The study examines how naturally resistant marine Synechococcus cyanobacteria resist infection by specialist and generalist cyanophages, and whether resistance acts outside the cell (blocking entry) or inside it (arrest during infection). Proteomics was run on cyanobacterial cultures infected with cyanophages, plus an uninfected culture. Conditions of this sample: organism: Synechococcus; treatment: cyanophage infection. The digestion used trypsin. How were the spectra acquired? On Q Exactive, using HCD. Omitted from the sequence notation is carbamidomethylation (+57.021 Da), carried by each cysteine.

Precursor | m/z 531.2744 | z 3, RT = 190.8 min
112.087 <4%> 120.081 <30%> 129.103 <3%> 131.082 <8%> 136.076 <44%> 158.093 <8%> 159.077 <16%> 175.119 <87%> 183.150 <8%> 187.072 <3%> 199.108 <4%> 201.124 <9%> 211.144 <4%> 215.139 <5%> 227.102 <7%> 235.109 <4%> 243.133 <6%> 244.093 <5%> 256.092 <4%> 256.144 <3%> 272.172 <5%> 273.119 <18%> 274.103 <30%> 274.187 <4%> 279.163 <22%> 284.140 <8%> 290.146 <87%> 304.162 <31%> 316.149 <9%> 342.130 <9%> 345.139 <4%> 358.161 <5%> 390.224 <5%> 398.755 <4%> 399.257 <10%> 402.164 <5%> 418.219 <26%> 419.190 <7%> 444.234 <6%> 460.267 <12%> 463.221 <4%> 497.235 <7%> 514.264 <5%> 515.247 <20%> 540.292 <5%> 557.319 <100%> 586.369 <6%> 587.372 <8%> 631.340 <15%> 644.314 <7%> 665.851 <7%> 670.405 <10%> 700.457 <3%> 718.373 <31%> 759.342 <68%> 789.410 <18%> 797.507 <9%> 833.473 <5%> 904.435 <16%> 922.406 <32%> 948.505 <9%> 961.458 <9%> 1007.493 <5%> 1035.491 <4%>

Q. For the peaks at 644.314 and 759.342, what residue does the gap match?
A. With a residue mass of 115.027, aspartate (D) matches the gap of 115.028.

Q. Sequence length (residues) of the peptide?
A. Length: 13 residues.

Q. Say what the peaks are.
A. y1 +R (175.119); y2 +V (274.187); y3 +W (460.267); y4 +P (557.319); y4^2+ (279.163); y5 +L (670.405); y6 +Y (833.473); b4 (418.219); b6 +PQ(+0.98) (644.314); b7 +D (759.342); b8 +Y (922.406); b9 +L (1035.491); y1-17 (158.093); y4-17 (540.292); a4 (390.224); a9 (1007.493); internal-LP-28 (183.150); internal-PQ(+0.98)-28 (199.108); internal-LP (211.144); internal-PQ(+0.98) (227.102); internal-PW-28 (256.144); internal-PW (284.140); internal-PQ(+0.98)D (342.130); immonium R-17 (112.087); immonium F (120.081); immonium Y (136.076)

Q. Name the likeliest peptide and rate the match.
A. {"RGGFPQ(+0.98)DYLPWVR": "very high, 98%"}

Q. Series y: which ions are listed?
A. y1, y2, y3, y4, y5 and y6.